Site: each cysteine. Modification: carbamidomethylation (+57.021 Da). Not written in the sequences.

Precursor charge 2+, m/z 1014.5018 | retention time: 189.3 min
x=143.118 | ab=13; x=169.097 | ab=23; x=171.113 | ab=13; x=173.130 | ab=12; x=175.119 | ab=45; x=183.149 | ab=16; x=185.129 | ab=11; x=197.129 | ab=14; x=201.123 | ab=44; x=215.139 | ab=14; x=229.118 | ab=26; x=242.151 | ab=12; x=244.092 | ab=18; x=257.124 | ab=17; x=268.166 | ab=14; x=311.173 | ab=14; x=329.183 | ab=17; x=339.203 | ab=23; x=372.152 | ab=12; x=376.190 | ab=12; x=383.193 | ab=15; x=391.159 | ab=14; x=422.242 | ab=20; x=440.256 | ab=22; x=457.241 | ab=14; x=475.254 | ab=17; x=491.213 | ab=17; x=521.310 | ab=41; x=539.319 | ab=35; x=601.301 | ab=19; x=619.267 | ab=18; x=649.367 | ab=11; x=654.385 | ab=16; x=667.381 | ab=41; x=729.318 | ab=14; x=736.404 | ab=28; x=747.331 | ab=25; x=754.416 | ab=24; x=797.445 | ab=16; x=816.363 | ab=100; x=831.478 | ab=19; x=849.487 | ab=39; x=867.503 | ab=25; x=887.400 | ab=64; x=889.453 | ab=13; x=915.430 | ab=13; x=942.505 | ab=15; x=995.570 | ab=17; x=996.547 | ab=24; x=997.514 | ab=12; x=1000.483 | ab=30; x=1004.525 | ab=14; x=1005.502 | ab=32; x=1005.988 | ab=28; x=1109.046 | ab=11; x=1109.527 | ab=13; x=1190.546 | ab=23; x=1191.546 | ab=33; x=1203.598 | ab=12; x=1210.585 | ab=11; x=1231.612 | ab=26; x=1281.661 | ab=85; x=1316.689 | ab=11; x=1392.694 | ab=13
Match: DLFDQQPALIAPGGNAYTH
How sure: 99%
Elemental formula: C91H134N24O29; Calculated monoisotopic mass: 2026.9749 Da; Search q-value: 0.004; Termini: one end was not made by the enzyme
Peaks accounted for: y2 at 257.124; y8 at 816.363; y9 at 887.400; y10 at 1000.483; y13 at 1281.661; b2 at 229.118; b3 at 376.190; b4 at 491.213; b5 at 619.267; b6 at 747.331; b8 at 915.430; y14-17 at 1392.694; b6-18 at 729.318; a2 at 201.123; parent-17^2 at 1005.988; int(IAPG) at 339.203; int(DQQ) at 372.152; int(FDQ) at 391.159

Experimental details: Cleavage enzyme: trypsin. The mass spectrometer used was Q Exactive, with HCD as the fragmentation method.